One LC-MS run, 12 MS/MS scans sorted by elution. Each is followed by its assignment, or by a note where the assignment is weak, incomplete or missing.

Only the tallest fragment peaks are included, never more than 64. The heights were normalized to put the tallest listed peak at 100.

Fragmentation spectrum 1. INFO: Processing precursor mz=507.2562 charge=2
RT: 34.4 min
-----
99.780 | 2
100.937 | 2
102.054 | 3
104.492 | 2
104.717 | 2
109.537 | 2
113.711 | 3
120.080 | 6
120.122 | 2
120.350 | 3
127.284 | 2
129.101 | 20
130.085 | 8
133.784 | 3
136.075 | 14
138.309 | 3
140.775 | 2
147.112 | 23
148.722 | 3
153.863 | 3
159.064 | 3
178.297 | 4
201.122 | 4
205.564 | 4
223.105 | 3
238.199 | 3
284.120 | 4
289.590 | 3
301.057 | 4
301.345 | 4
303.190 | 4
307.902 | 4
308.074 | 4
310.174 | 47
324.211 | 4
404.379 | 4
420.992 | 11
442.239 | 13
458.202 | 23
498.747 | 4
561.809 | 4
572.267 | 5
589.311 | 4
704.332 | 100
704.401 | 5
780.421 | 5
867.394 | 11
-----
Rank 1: unidentified

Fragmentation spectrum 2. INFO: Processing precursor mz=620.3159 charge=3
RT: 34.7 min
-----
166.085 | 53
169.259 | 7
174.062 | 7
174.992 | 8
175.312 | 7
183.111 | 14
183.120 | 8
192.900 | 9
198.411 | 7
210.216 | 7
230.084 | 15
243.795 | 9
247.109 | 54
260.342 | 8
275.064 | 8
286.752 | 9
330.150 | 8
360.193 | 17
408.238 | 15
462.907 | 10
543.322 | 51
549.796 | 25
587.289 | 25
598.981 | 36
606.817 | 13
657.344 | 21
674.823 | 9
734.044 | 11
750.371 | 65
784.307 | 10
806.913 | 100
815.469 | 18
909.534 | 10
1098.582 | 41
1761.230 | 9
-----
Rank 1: VM[Oxidation]LGETNPADSK[Carbamidomethyl]PGTIR, tentative
Ion assignments: {"b2-CH4SO": 183.111, "b2": 247.109, "b3": 360.193, "y7²⁺": 408.238, "y5": 543.322, "y10²⁺": 549.796, "y16³⁺": 587.289, "prec-CH4SO³⁺": 598.981, "y11²⁺": 606.817, "y12²⁺": 657.344, "y14²⁺": 750.371, "y15²⁺": 806.913, "y7": 815.469, "y10": 1098.582}

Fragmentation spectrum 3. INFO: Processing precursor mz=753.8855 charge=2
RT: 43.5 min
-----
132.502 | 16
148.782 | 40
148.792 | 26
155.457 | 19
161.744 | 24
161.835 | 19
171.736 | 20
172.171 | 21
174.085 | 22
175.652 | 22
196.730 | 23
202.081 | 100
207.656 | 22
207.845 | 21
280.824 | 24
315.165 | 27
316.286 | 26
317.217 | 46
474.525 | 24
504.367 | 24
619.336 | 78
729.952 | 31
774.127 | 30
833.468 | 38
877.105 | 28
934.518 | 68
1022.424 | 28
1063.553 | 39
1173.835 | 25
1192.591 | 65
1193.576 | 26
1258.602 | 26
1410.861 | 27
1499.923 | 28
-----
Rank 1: SNIEETTISSQK[Carbamidomethyl]I, fair
Ion assignments: {"a2": 174.085, "b2": 202.081, "b3": 315.165, "y2": 317.217, "y5": 619.336, "y7": 833.468, "y8": 934.518, "y9": 1063.553, "y10": 1192.591}

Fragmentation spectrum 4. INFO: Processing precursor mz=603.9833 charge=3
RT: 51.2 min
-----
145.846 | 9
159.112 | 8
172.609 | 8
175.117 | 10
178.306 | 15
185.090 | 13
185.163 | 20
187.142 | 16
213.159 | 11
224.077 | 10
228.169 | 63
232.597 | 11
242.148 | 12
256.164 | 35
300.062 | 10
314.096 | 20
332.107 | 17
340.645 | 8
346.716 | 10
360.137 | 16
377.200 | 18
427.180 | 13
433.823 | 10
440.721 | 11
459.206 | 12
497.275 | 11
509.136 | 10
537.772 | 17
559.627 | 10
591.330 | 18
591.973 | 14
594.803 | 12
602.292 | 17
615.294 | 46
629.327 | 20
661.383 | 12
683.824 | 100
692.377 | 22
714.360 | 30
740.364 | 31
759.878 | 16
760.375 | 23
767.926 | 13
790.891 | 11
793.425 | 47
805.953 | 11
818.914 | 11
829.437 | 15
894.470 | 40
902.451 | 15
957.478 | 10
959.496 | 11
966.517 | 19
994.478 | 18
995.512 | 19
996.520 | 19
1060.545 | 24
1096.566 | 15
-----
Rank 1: [Carbamidomethyl]-VVTEEVTTTTTTITEK, fair
Ion assignments: {"a2": 228.169, "b2": 256.164, "int TEE": 360.137, "y3": 377.200, "int VTEE": 459.206, "y5": 591.330, "b5": 615.294, "y6": 692.377, "b6": 714.360, "y7": 793.425, "y8": 894.470, "y9": 995.512, "y9 M+1": 996.520, "y10": 1096.566}

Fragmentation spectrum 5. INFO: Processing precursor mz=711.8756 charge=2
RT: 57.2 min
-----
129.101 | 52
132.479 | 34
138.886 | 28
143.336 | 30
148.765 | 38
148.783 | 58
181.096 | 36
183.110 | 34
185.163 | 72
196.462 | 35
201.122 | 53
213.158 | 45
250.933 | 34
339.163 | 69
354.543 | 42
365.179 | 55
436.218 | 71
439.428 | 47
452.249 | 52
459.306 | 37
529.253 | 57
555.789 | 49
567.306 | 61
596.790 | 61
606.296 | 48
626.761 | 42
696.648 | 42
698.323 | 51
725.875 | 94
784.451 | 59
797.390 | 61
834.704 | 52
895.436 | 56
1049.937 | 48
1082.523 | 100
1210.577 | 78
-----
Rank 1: VLQGDLVM[Oxidation]NVYR, speculative; VLQTLREM[Oxidation]M[Carbamidomethyl]TK, speculative; VLQTLRE[Carbamidomethyl]M[Oxidation]MTK, speculative
Ion assignments (first sequence): {"a2": 185.163, "b2": 213.158, "y10-H2O²⁺": 596.790, "y5": 698.323, "y6": 797.390, "y9": 1082.523, "y10": 1210.577}

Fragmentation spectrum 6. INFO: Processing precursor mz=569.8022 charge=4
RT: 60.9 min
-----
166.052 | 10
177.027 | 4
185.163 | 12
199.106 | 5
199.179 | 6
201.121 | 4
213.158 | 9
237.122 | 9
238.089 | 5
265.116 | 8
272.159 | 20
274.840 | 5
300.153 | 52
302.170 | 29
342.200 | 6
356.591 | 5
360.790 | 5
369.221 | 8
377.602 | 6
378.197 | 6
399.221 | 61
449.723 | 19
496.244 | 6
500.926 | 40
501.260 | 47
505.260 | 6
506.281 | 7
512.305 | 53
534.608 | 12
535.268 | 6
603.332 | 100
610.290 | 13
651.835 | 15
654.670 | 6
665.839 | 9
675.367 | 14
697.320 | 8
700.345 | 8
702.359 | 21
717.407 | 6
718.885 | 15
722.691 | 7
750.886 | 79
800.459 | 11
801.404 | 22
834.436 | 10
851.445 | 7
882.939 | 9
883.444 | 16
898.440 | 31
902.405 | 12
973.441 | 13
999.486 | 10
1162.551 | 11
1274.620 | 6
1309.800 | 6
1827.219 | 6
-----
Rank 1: [Carbamidomethyl]-IEVLYTPTAM[Oxidation]IRPDPPHPR, fair; [Carbamidomethyl]-IEVLYTPTAMIRP[Oxidation]DPPHPR, speculative
Ion assignments (first sequence): {"int VL-CO": 185.163, "int TP": 199.106, "int VL": 213.158, "int YT-CO": 237.122, "int YT": 265.116, "a2": 272.159, "b2": 300.153, "y5²⁺": 302.170, "int EVL": 342.200, "int LYT": 378.197, "b3": 399.221, "y13³⁺": 500.926, "y13³⁺ M+1": 501.260, "int EVLY": 505.260, "y4": 506.281, "b4": 512.305, "y14³⁺": 534.608, "y5": 603.332, "y11²⁺": 651.835, "b5": 675.367, "y6-H2O": 700.345, "y12²⁺": 702.359, "y13-CH4SO²⁺": 718.885, "y13²⁺": 750.886, "y14²⁺": 801.404, "y15²⁺": 882.939, "y15²⁺ M+1": 883.444}

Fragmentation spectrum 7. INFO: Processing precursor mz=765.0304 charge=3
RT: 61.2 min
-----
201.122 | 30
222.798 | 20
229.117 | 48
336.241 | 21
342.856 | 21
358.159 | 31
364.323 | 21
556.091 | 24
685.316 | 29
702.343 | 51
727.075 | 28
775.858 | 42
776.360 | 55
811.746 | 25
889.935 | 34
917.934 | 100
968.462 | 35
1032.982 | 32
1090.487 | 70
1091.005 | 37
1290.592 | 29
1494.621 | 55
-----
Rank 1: LDETGNLM[Oxidation]ISEGH[Carbamidomethyl]FASETIR, speculative; LDETGNLM[Oxidation]ISEGHFASE[Carbamidomethyl]TIR, speculative; LDETGNLM[Oxidation]ISE[Carbamidomethyl]GHFASETIR, speculative
Ion assignments (first sequence): {"a2": 201.122, "b2": 229.117, "b3": 358.159, "y12²⁺": 702.343, "y13²⁺": 775.858, "y13²⁺ M+1": 776.360, "y16²⁺": 917.934, "y17²⁺": 968.462, "y18²⁺": 1032.982, "b10": 1090.487, "y11": 1290.592}

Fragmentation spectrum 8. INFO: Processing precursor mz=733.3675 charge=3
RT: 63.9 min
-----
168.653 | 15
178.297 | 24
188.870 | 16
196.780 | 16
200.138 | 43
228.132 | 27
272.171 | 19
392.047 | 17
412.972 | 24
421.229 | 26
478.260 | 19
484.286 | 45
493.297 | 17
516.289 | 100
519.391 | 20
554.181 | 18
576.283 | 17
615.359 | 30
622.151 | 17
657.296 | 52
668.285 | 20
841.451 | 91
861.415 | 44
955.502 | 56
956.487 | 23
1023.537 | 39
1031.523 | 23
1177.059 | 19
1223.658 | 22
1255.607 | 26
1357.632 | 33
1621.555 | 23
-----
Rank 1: [Carbamidomethyl]-KANIPIM[Oxidation]DTGENPEVPFPR, speculative; K[Carbamidomethyl]ANIPIM[Oxidation]DTGENPEVPFPR, speculative
Ion assignments (first sequence): {"int NI-CO": 200.138, "int NI": 228.132, "y2": 272.171, "b7²⁺": 421.229, "y8²⁺": 478.260, "b4": 484.286, "y4": 516.289, "y5": 615.359, "b7": 841.451, "y8": 955.502, "b8": 956.487, "b12": 1357.632}

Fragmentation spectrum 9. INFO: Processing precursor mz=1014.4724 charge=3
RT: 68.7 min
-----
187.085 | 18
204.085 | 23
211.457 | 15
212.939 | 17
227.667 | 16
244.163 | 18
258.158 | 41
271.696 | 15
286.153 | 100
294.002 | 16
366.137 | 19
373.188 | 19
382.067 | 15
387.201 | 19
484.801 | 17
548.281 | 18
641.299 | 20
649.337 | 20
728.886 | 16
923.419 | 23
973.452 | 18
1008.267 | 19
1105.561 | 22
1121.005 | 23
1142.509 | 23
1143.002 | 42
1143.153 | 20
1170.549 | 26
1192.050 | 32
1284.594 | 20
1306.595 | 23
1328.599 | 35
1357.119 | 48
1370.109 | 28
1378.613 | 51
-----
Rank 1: VWTSGQVEEYDLDADDIN[Deamidated]SRVEM[Oxidation]KPK, tentative; VWTSGQVEEYDLDADDINSR[Deamidated]VEM[Oxidation]KPK, speculative
Ion assignments (first sequence): {"y2": 244.163, "a2": 258.158, "b2": 286.153, "int M[Oxidation]KP": 373.188, "b3": 387.201, "b6-H2O": 641.299, "y16-NH3²⁺": 923.419, "y9": 1105.561, "y19²⁺": 1142.509, "y19²⁺ M+1": 1143.002, "y20²⁺": 1192.050, "y22²⁺": 1284.594, "y24-NH3²⁺": 1370.109, "y24²⁺": 1378.613}

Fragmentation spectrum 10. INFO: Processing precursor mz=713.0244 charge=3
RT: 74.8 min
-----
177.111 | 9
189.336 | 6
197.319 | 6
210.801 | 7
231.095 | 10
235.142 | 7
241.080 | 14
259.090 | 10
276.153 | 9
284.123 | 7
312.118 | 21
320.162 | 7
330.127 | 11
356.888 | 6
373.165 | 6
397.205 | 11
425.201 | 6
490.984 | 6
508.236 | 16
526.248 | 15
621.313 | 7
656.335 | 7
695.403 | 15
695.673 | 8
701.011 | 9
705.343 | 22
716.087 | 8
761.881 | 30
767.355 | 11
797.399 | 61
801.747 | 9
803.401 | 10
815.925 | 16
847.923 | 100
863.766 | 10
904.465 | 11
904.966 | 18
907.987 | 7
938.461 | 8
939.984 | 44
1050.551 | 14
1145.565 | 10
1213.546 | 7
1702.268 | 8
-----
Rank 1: EEALTAITEELAVSM[Oxidation]KEEK, firm
Ion assignments: {"a2": 231.095, "b2-H2O": 241.080, "b2": 259.090, "y2": 276.153, "b3-H2O": 312.118, "b3": 330.127, "b4-H2O": 425.201, "b5-H2O": 526.248, "y12²⁺": 705.343, "y13²⁺": 761.881, "y6": 767.355, "y14²⁺": 797.399, "y15-CH4SO²⁺": 815.925, "y15²⁺": 847.923, "y16²⁺": 904.465, "y16²⁺ M+1": 904.966, "y17-CH4SO²⁺": 907.987, "y17²⁺": 939.984, "y9": 1050.551}

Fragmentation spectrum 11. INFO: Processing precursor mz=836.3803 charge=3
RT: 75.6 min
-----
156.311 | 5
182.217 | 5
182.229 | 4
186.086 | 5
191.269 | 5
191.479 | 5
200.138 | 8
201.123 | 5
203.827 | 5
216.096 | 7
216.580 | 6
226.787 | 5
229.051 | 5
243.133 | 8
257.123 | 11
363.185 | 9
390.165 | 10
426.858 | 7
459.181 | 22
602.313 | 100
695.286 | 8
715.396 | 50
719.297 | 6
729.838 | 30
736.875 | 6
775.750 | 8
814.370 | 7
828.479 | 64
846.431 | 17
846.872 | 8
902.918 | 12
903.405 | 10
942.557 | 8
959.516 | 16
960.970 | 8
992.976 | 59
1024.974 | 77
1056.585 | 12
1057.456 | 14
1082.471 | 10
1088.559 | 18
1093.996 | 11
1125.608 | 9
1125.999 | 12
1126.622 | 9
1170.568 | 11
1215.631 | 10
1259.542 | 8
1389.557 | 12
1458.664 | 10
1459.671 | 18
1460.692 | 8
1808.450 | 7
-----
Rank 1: AGQSDPFLGMIM[Dioxidation]GLGGGM[Oxidation]DFDSKK, speculative; AGQSDPFLGM[Dioxidation]IMGLGGGM[Oxidation]DFDSKK, speculative
Ion assignments (first sequence): {"b3": 257.123, "b5": 459.181, "y17²⁺": 902.918, "y19-CH4SO²⁺": 992.976, "y19²⁺": 1024.974, "y10": 1057.456, "y20²⁺": 1082.471, "y21-CH4SO²⁺": 1093.996, "y21²⁺": 1125.999}

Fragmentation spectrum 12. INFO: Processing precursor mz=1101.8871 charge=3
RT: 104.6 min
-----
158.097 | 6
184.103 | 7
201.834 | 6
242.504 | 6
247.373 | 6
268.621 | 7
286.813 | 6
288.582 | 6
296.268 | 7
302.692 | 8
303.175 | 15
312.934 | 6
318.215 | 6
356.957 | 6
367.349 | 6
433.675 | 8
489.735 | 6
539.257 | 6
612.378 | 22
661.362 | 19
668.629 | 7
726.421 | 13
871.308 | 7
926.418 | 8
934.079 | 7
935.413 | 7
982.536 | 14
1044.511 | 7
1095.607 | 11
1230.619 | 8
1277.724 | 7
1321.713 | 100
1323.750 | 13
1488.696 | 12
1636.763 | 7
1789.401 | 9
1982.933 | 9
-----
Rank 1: KLDLDN[Deamidated]SGSLSVEEFM[Oxidation]SLPELQQNPLVQR, fair
Ion assignments: {"y2": 303.175, "y5": 612.378, "y11²⁺": 661.362, "y6": 726.421, "b17-H2O²⁺": 926.418, "b17²⁺": 935.413, "y8": 982.536, "b10": 1044.511, "b12": 1230.619, "y11": 1321.713, "b14": 1488.696}

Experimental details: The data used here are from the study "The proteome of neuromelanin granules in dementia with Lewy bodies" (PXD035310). The sample under study is from Homo sapiens. Exploratory study of the proteome of neuromelanin granules and the surrounding substantia nigra tissue, isolated by laser microdissection from post-mortem brains of dementia with Lewy bodies cases and healthy controls. Global label-free data-dependent proteomics was validated by targeted parallel reaction monitoring. Proteolytic enzyme: trypsin. Data were collected with HCD fragmentation on Orbitrap Fusion Lumos.